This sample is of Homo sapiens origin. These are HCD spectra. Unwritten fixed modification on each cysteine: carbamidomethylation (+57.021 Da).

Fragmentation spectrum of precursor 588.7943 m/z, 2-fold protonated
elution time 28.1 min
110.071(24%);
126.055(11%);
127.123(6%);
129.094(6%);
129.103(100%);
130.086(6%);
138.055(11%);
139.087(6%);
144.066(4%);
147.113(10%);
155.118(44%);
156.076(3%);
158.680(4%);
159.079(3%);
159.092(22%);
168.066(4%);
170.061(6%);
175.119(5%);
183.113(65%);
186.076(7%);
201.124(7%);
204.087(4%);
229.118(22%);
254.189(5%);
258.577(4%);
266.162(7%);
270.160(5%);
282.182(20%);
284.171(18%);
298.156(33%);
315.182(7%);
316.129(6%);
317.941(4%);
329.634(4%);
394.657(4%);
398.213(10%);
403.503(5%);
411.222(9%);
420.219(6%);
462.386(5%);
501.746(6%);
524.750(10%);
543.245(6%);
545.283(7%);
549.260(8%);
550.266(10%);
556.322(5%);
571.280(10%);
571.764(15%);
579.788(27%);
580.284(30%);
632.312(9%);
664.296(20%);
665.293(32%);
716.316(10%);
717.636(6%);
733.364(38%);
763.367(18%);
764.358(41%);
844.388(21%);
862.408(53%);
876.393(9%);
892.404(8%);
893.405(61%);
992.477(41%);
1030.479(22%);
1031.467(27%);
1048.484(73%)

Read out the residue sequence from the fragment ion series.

Precursor: m/z 588.7943; charge: 2+; neutral mass: 1175.574 Da.

We read the y series from the C-terminus, starting from water plus a proton (19.018):
y1 147.113: +128.095 = K
y2 284.171: +137.058 = H
y3 398.213: +114.042 = N
y4 545.283: +147.070 = F
y6 733.364: +188.081 = a gap (could be G + M, or S + T, in either order)
y7 862.408: +129.044 = E
y8 1048.484: +186.076 = W
From: last y ion; to: whole peptide (MH+); difference: 128.10 = K

b series, read from the N-terminus, beginning at a proton (1.007):
b2 315.182: +314.175 = a gap (could be K + W, in either order)
b? 632.312: +317.130 = a gap (could be M + W, in either order)
b? 893.405: +261.093 = a gap (could be C(+57.02) + T, or F + N, or M(+15.99) + N, in either order)
b? 1030.479: +137.074 = H
Gap between the last b ion and the whole peptide (MH+, less water): 128.09 = K

Sequence with mass gaps: KWE[188.081 Da]FNHK.

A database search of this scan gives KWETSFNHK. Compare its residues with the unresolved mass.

188.081: TS, 188.080 by calculation
The whole peptide comes to 1175.572 Da, against 1175.574 measured.

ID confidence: secure
Assigned peaks: y1 = 147.113, y2 = 284.171, y3 = 398.213, y4 = 545.283, y6 = 733.364, y7 = 862.408, y8 = 1048.484, y8++ = 524.750, b2 = 315.182, b5 = 632.312, b7 = 893.405, b8 = 1030.479, y1-H2O = 129.103, y1-NH3 = 130.086, y2-H2O = 266.162, y7-H2O = 844.388, y8-NH3 = 1031.467, b2-NH3 = 298.156, b7-NH3 = 876.393, precursor-H2O++ = 579.788, precursor-NH3++ = 580.284, WE internal = 316.129, Imm-H = 110.071, Imm-W = 159.092